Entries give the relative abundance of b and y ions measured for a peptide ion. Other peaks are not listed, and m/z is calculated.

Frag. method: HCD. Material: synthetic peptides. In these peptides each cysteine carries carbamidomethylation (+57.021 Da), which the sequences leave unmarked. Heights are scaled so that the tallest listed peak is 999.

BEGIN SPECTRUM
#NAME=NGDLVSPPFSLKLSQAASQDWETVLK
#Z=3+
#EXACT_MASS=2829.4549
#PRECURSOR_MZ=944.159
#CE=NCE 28
| mass/charge | Height | Annotation |
| :--- | :--- | :--- |
| 172.072 | 266 | b2 |
| 287.099 | 599 | b3 |
| 400.183 | 400 | b4 |
| 460.313 | 67 | y4 |
| 499.251 | 133 | b5 |
| 586.283 | 133 | b6 |
| 775.435 | 133 | y6 |
| 890.462 | 67 | y7 |
| 1074.570 | 133 | y19++ |
| 1105.552 | 133 | y9 |
| 1123.097 | 999 | y20++ |
| 1166.613 | 866 | y21++ |
| 1176.589 | 133 | y10 |
| 1216.147 | 200 | y22++ |
| 1247.627 | 67 | y11 |
| 1375.685 | 67 | y12 |
| 1462.717 | 133 | y13 |
END SPECTRUM

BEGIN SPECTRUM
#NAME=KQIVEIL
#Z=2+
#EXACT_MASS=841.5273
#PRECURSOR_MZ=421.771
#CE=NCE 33
| mass/charge | Height | Annotation |
| :--- | :--- | :--- |
| 132.102 | 999 | y1 |
| 245.186 | 160 | y2 |
| 257.161 | 130 | b2 |
| 356.224 | 30 | b6++ |
| 370.245 | 300 | b3 |
| 469.313 | 300 | b4 |
| 598.356 | 959 | b5 |
| 711.440 | 310 | b6 |
END SPECTRUM

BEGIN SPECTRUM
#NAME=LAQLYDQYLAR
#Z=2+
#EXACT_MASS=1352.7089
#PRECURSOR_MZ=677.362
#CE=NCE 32
| mass/charge | Height | Annotation |
| :--- | :--- | :--- |
| 175.119 | 90 | y1 |
| 185.128 | 180 | b2 |
| 246.156 | 120 | y2 |
| 313.187 | 500 | b3 |
| 359.240 | 90 | y3 |
| 426.271 | 70 | b4 |
| 464.730 | 20 | y7++ |
| 522.303 | 140 | y4 |
| 585.301 | 20 | y9++ |
| 589.334 | 10 | b5 |
| 650.362 | 310 | y5 |
| 765.389 | 470 | y6 |
| 928.452 | 999 | y7 |
| 1041.536 | 639 | y8 |
| 1169.595 | 130 | y9 |
| 1240.632 | 70 | y10 |
END SPECTRUM

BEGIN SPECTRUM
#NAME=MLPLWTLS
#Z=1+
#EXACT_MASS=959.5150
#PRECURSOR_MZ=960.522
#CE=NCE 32
| mass/charge | Height | Annotation |
| :--- | :--- | :--- |
| 219.134 | 230 | y2 |
| 245.132 | 629 | b2 |
| 342.185 | 999 | b3 |
| 455.269 | 509 | b4 |
| 506.261 | 260 | y4 |
| 641.348 | 400 | b5 |
| 716.398 | 729 | y6 |
| 742.396 | 480 | b6 |
END SPECTRUM

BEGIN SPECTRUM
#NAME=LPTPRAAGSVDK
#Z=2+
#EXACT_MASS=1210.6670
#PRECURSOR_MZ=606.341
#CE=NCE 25
| mass/charge | Height | Annotation |
| :--- | :--- | :--- |
| 147.113 | 519 | y1 |
| 211.144 | 160 | b2 |
| 262.140 | 500 | y2 |
| 312.192 | 70 | b3 |
| 361.208 | 50 | y3 |
| 450.749 | 70 | y9++ |
| 501.272 | 120 | y10++ |
| 533.288 | 280 | b11++ |
| 549.799 | 999 | y11++ |
| 851.473 | 70 | b9 |
| 900.490 | 180 | y9 |
| 950.542 | 460 | b10 |
| 1001.537 | 160 | y10 |
| 1065.569 | 609 | b11 |
END SPECTRUM

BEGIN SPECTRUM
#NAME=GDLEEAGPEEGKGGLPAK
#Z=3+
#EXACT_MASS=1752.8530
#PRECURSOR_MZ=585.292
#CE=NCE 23
| mass/charge | Height | Annotation |
| :--- | :--- | :--- |
| 147.113 | 10 | y1 |
| 173.056 | 30 | b2 |
| 286.140 | 130 | b3 |
| 315.203 | 30 | y3 |
| 364.227 | 30 | y8++ |
| 415.182 | 110 | b4 |
| 428.748 | 10 | y9++ |
| 541.796 | 150 | y11++ |
| 544.225 | 80 | b5 |
| 570.306 | 769 | y12++ |
| 605.825 | 739 | y13++ |
| 615.262 | 100 | b6 |
| 670.346 | 999 | y14++ |
| 672.284 | 20 | b7 |
| 727.446 | 20 | y8 |
| 734.868 | 709 | y15++ |
| 791.410 | 130 | y16++ |
END SPECTRUM

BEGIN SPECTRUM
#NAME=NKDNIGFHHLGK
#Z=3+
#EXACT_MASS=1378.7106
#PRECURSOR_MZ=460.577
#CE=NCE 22
| mass/charge | Height | Annotation |
| :--- | :--- | :--- |
| 147.113 | 166 | y1 |
| 204.134 | 166 | y2 |
| 296.172 | 166 | y5++ |
| 398.217 | 166 | y7++ |
| 454.277 | 166 | y4 |
| 463.728 | 166 | b8++ |
| 472.215 | 166 | b4 |
| 511.780 | 166 | y9++ |
| 532.257 | 500 | b9++ |
| 569.294 | 999 | y10++ |
| 588.799 | 166 | b10++ |
| 591.336 | 166 | y5 |
| 617.310 | 416 | b11++ |
| 633.341 | 250 | y11++ |
| 795.426 | 166 | y7 |
END SPECTRUM

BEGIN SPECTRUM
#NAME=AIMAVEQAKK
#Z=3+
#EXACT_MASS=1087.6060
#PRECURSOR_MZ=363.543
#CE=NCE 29
| mass/charge | Height | Annotation |
| :--- | :--- | :--- |
| 147.113 | 420 | y1 |
| 185.128 | 420 | b2 |
| 275.208 | 280 | y2 |
| 316.169 | 40 | b3 |
| 346.245 | 280 | y3 |
| 351.711 | 230 | y6++ |
| 387.229 | 280 | y7++ |
| 452.750 | 180 | y8++ |
| 474.303 | 300 | y4 |
| 603.346 | 909 | y5 |
| 702.414 | 999 | y6 |
| 773.452 | 999 | y7 |
| 904.492 | 40 | y8 |
END SPECTRUM